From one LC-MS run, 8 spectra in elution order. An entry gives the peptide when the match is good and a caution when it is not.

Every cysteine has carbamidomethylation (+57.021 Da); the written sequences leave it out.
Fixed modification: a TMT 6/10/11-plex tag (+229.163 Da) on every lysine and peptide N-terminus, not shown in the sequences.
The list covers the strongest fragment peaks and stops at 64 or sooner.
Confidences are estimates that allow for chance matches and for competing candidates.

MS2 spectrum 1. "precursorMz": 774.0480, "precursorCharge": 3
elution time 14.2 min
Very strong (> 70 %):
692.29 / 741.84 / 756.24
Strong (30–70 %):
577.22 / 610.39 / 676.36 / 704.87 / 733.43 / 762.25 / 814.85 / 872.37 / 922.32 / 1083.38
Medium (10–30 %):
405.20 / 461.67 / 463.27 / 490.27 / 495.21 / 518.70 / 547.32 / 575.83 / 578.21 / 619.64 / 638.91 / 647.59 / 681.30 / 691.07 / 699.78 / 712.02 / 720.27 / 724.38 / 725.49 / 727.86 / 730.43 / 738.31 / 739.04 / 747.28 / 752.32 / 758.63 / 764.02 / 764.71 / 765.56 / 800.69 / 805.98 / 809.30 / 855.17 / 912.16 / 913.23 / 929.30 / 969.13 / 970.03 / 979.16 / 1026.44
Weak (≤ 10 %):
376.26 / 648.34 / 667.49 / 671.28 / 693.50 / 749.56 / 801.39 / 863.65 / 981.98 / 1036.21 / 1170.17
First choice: QHGEQLGGGGSGGGGYN[Deamidated]NSK
Assignment confidence: 0.85
Runners-up: QHGEQLGGGGSGGGGYNN[Deamidated]SK (0.15)
Too few site-determining ions to place the modification firmly.
Formula: C90[13C]8H152N28[15N]2O35
Calculated mass: 2319.1245 Da
Mass error: -1.0 ppm
Bonds covered: 18 of 19
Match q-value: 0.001
Peak assignments, assuming the first: y1 = 376.26, b5²⁺ = 405.20, b6²⁺ = 461.67, y2 = 463.27, b7²⁺ = 490.27, b2 = 495.21, b8²⁺ = 518.70, b9²⁺ = 547.32, b10²⁺ = 575.83, y3 = 577.22, y3 13C = 578.21, b11-H2O²⁺ = 610.39, b12-H2O²⁺ = 638.91, y13²⁺ = 671.28, b13²⁺ = 676.36, b4 = 681.30, y4 = 692.29, y14²⁺ = 699.78, b14²⁺ = 704.87, b15-H2O²⁺ = 724.38, b15²⁺ = 733.43, y15²⁺ = 756.24, b16-H2O²⁺ = 805.98, b5 = 809.30, b16²⁺ = 814.85, b17²⁺ = 872.37, b6 = 922.32, b18²⁺ = 929.30, y19²⁺ = 981.98, y8 = 1026.44, y9 = 1083.38

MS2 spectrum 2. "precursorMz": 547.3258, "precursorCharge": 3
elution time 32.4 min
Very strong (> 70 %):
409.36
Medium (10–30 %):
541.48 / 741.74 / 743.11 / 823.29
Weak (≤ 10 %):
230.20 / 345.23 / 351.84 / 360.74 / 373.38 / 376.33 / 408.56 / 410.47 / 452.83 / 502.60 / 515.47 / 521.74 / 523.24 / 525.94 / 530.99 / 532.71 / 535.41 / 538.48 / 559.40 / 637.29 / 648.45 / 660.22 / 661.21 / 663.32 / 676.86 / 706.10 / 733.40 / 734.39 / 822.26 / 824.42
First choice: DKN[Deamidated]SVNFK
Assignment confidence: 0.98
Formula: C65[13C]12H125N14[15N]3O21
Calculated mass: 1638.9550 Da
Mass error: +0.4 ppm
Bonds covered: 3 of 7
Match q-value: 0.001
Peak assignments: b3²⁺ = 409.36, b5²⁺ = 502.60, precursor-H2O³⁺ = 541.48, y3 = 637.29, y7²⁺ = 648.45, y5 = 823.29, y5 13C = 824.42

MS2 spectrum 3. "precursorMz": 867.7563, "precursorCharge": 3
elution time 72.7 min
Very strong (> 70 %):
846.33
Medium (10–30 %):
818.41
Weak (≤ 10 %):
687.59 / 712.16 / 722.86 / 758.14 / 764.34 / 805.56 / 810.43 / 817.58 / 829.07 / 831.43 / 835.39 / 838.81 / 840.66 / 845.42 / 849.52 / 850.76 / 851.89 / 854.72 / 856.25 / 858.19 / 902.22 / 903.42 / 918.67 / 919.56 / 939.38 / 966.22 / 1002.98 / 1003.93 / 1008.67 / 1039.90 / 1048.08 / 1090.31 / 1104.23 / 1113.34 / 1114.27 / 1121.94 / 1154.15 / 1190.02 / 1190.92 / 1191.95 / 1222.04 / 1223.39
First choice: QYSSYNFFRPDNEEAM[Oxidation]K picked at isotope +1
Assignment confidence: 0.60
Peak assignments: y5-NH3 = 835.39, y16²⁺ = 1121.94

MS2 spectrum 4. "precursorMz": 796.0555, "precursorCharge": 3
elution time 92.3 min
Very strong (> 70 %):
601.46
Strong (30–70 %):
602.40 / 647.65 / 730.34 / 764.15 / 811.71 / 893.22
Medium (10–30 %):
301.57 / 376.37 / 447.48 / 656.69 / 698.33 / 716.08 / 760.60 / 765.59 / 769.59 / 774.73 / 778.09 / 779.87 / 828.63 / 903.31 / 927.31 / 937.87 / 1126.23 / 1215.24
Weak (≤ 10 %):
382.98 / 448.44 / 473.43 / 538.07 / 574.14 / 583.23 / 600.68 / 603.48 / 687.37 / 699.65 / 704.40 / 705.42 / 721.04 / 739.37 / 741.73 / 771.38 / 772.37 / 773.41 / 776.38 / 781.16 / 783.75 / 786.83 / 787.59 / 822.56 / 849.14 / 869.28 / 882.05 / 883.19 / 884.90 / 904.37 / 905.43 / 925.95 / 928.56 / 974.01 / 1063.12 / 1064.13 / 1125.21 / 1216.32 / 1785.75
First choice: SQEDTICTM[Oxidation]FYYPQK picked at isotope +1
Assignment confidence: 0.70
Runners-up: SQ[Deamidated]EDTICTM[Oxidation]FYYPQK (0.30)
Either deamidation, or the instrument picked a heavier isotope.
Peak assignments, assuming the first: y3²⁺ = 301.57, y1 = 376.37, y4²⁺ = 382.98, b3 = 574.14, y3 = 601.46, y3 13C = 602.40, b9-H2O²⁺ = 647.65, b9²⁺ = 656.69, b10-H2O²⁺ = 721.04, y9²⁺ = 741.73, y4 = 764.15, b5-H2O = 772.37, b11²⁺ = 811.71, y11²⁺ = 849.14, b12²⁺ = 893.22, b6 = 903.31, b6 13C = 904.37, y5 = 927.31, b7 = 1063.12, b7 13C = 1064.13

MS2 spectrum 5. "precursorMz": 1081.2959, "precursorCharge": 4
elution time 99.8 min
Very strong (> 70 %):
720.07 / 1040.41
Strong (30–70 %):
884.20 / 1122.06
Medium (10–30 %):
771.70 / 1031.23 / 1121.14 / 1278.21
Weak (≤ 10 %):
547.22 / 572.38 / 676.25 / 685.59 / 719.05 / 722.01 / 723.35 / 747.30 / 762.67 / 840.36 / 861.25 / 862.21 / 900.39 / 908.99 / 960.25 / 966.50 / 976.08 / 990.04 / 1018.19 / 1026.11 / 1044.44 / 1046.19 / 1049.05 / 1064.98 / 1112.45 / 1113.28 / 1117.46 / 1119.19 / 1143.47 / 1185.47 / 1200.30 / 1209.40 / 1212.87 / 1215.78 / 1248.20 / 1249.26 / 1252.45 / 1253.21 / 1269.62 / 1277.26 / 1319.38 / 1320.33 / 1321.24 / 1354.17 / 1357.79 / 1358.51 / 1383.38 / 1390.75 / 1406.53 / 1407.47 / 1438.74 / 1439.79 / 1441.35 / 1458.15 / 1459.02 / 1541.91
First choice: NKIEEAPEATPQPSQPGPSSPISLSAEEENAEGEVSR picked at isotope +2
Assignment confidence: 0.90
Formula: C177[13C]8H297N47[15N]2O69
Calculated mass: 4319.1447 Da
Bonds covered: 12 of 36
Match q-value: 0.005
Peak assignments: y5 = 547.22, y6 = 676.25, y7 = 747.30, b10²⁺ = 771.70, y8 = 861.25, b12²⁺ = 884.20, b14²⁺ = 976.08, b15-H2O²⁺ = 1031.23, b15²⁺ = 1040.41, y22²⁺ = 1121.14, b6 = 1143.47, y23²⁺ = 1185.47, y12 = 1319.38, y12 13C = 1320.33, b22²⁺ = 1357.79, y13 = 1406.53, b10 = 1541.91

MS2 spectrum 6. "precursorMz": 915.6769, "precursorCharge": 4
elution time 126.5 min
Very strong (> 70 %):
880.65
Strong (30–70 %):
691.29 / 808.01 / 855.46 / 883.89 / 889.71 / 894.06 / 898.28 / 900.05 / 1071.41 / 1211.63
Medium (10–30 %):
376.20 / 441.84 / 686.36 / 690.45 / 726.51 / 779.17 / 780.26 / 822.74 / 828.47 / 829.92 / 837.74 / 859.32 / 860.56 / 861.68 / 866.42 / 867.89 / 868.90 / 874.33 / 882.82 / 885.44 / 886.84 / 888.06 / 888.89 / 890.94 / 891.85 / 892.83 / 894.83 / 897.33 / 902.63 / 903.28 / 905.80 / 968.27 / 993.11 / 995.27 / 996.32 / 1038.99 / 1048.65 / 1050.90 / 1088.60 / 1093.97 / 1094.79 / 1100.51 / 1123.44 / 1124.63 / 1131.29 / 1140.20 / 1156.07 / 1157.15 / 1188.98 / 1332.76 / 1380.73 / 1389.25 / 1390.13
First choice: unidentified

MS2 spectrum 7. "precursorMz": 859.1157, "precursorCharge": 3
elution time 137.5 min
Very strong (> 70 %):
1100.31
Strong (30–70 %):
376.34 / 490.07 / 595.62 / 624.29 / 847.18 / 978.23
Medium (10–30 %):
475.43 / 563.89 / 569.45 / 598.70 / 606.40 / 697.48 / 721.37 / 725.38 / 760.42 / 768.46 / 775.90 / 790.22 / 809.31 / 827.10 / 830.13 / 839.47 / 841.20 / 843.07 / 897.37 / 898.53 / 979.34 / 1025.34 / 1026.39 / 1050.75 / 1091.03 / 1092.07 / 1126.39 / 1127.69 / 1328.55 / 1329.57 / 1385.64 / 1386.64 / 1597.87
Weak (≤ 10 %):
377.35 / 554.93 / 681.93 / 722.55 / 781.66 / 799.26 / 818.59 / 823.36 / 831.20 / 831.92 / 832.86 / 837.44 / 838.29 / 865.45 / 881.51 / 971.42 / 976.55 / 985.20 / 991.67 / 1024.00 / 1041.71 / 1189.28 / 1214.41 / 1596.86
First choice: LLIQAEQTSDGPNPCDMVK picked at isotope +1
Assignment confidence: 0.90
Runners-up: LLIQAEQTSDGPN[Deamidated]PCDMVK (0.10)
Either deamidation, or the instrument picked a heavier isotope.
Formula: C104[13C]8H186N26[15N]2O36S2
Calculated mass: 2573.3235 Da
Bonds covered: 12 of 18
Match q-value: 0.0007
Peak assignments, assuming the first: y1 = 376.34, y1 13C = 377.35, y6²⁺ = 490.07, b8²⁺ = 563.89, y8²⁺ = 595.62, y3 = 606.40, y9²⁺ = 624.29, b4 = 697.48, y4 = 721.37, y4 13C = 722.55, b5 = 768.46, b13²⁺ = 799.26, y13²⁺ = 839.47, b14²⁺ = 847.18, y5 = 881.51, b6 = 897.37, b6 13C = 898.53, y6 = 978.23, y6 13C = 979.34, b16²⁺ = 985.20, b7 = 1025.34, b7 13C = 1026.39, b17²⁺ or y17-H2O²⁺ = 1050.75, b18-H2O²⁺ = 1091.03, b18²⁺ = 1100.31, b8 = 1126.39, y8 = 1189.28, b10 = 1328.55, b10 13C = 1329.57, b11 = 1385.64, b11 13C = 1386.64, b13 = 1596.86, b13 13C = 1597.87

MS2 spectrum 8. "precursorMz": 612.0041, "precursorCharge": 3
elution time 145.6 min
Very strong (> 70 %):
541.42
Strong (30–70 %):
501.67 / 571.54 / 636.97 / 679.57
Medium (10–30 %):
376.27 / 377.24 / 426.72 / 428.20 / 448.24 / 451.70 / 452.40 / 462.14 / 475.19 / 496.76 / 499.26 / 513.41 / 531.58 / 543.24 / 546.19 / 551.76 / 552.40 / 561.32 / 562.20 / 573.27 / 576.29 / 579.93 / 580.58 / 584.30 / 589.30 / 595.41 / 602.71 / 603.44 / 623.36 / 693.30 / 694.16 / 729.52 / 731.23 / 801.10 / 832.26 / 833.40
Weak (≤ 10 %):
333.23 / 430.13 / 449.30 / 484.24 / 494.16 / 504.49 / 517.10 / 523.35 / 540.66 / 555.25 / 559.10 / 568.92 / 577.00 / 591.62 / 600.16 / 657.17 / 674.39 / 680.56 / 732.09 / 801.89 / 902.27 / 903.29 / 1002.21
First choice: WSLSQAVTGLIDTGR picked at isotope +1
Assignment confidence: 0.65
Runners-up: WSLSQ[Deamidated]AVTGLIDTGR (0.25)
Either deamidation, or the instrument picked a heavier isotope.
Peak assignments, assuming the first: y3 = 333.23, y4-H2O = 430.13, y4 = 448.24, y4 13C = 449.30, a2 = 475.19, y10²⁺ or b7²⁺ = 501.67, b8²⁺ = 551.76, y5 = 561.32, y5 13C = 562.20, b9-H2O²⁺ = 571.54, b9²⁺ = 580.58, b10²⁺ = 636.97, y6 = 674.39, b11²⁺ = 693.30, y7 = 731.23, y7 13C = 732.09, y8 = 832.26, b6 = 902.27, b6 13C = 903.29

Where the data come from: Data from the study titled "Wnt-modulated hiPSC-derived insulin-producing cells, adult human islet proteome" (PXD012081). Biological source: Homo sapiens. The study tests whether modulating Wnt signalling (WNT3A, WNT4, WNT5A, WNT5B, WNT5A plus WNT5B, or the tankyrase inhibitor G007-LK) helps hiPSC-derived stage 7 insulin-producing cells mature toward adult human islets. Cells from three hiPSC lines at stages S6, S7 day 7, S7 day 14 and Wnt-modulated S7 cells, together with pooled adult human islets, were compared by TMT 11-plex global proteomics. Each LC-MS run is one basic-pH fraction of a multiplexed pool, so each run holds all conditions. Recorded for this sample: run type: fraction series; material: hiPSC-derived pancreatic endocrine cells and adult pancreatic islets (mixed in TMT pool); extract: basic pH reversed-phase peptide fraction. Protease: trypsin. Mass spectrometer: Orbitrap Fusion. Fragmentation method: CID. The fragment scans are low resolution (about ±0.5 m/z).